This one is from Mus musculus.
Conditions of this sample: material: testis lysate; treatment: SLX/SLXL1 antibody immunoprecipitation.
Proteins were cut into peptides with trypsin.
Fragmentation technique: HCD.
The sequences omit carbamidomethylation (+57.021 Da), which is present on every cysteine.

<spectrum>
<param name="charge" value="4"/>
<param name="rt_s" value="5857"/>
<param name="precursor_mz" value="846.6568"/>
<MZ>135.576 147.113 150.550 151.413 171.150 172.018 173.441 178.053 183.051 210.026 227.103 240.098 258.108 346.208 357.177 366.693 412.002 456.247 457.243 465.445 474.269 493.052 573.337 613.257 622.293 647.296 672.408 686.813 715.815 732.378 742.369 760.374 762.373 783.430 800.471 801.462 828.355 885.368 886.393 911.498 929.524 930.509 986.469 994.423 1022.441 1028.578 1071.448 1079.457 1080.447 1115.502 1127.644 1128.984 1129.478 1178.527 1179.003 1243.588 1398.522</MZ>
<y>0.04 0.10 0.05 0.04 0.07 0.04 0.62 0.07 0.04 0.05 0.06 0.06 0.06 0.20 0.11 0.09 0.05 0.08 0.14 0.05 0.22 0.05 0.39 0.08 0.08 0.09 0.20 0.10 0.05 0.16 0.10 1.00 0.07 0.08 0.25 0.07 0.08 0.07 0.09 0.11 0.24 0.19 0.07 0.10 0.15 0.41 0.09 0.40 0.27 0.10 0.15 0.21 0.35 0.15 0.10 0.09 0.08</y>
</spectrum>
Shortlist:
1. HDHLSGIPEEQEGPEDSEGNVVVEQVVQAQK	99%
Mods: none
Calculated mass: 3382.5913 Da
Error: +2.0 ppm
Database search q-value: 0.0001
From protein: X-linked retinitis pigmentosa GTPase regulator (Rpgr, Q9R0X5)
Position in protein: 762-792
Ions assigned: 760.374: b7, 1028.578: y9, 1079.457: b20++, 573.337: y5, 1129.478: b21++ M+1, 800.471: y7, 474.269: y4, 1128.984: b21++, 672.408: y6, 346.208: y3, 732.378: a7, 1127.644: y10, 1022.441: b19++, 1178.527: b22++, 457.243: y4-NH3, 911.498: y8-H2O, 357.177: int. VEQ, 742.369: b7-H2O, 1115.502: b10, 686.813: b12++, 147.113: y1, 647.296: b6, 1243.588: b11, 828.355: b15++, 456.247: y8-H2O++, 783.430: y7-NH3, 622.293: b11++, 986.469: b9, 258.108: int. EQ, 227.103: int. PE, 240.098: int. EQ-H2O